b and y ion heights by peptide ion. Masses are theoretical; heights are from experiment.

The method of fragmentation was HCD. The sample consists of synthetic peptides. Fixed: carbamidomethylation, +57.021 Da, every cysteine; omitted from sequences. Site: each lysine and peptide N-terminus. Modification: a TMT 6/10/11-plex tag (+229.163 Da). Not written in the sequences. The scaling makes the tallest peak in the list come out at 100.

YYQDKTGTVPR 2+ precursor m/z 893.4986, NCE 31
* 175.119, 35 [y1]
* 272.172, 50 [y2]
* 371.240, 13 [y3]
* 393.234, 62 [b1]
* 472.288, 10 [y4]
* 494.311, 100 [y7(2+)]
* 529.309, 14 [y5]
* 551.825, 8 [y8(2+)]
* 556.297, 24 [b2]
* 578.824, 5 [b5(2+)]
* 615.854, 6 [y9(2+)]
* 630.357, 14 [y6]
* 657.858, 10 [b7(2+)]
* 684.355, 10 [b3]
* 697.385, 17 [y10(2+)]
* 708.382, 54 [b8(2+)]
* 757.916, 55 [b9(2+)]
* 799.382, 81 [b4]
* 806.443, 13 [b10(2+)]

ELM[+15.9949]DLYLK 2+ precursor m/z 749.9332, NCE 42
* 359.213, 100 [b1]
* 376.276, 77 [y1]
* 472.297, 38 [b2]
* 489.360, 42 [y2]
* 619.332, 3 [b3]
* 652.423, 27 [y3]
* 734.359, 11 [b4]
* 765.507, 31 [y4]
* 847.443, 4 [b5]
* 880.534, 10 [y5]
* 1010.507, 2 [b6]
* 1123.591, 1 [b7]

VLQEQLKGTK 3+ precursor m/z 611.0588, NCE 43
* 329.239, 100 [b1]
* 376.276, 35 [y1]
* 442.323, 40 [b2]
* 446.305, 9 [y4(2+)]
* 477.323, 11 [y2]
* 502.847, 9 [y5(2+)]
* 534.345, 50 [y3]
* 566.876, 10 [y6(2+)]
* 570.381, 25 [b3]
* 631.398, 7 [y7(2+)]
* 649.416, 7 [b7(2+)]
* 677.927, 3 [b8(2+)]
* 695.427, 8 [y8(2+)]
* 699.424, 20 [b4]
* 728.450, 3 [b9(2+)]
* 751.969, 16 [y9(2+)]
* 827.482, 19 [b5]
* 891.603, 7 [y4]
* 940.567, 9 [b6]
* 1004.687, 3 [y5]
* 1132.745, 1 [y6]
* 1261.788, 2 [y7]

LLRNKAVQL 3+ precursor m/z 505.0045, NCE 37
* 132.102, 53 [y1]
* 260.160, 80 [y2]
* 306.723, 87 [b3(2+)]
* 343.254, 100 [b1]
* 363.745, 33 [b4(2+)]
* 456.338, 80 [b2]
* 529.338, 33 [y7(2+)]
* 577.892, 93 [b6(2+)]
* 585.880, 93 [y8(2+)]
* 627.427, 87 [b7(2+)]
* 691.456, 27 [b8(2+)]
* 901.567, 33 [y6]

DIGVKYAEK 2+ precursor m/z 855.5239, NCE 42
* 345.197, 100 [b1]
* 376.276, 53 [y1]
* 458.281, 18 [b2]
* 505.318, 17 [y2]
* 515.303, 49 [b3]
* 576.355, 28 [y3]
* 614.371, 32 [b4]
* 626.887, 12 [y7(2+)]
* 683.429, 20 [y8(2+)]
* 739.419, 29 [y4]
* 971.629, 24 [b5]
* 1096.677, 18 [y5]
* 1134.692, 11 [b6]
* 1205.729, 9 [b7]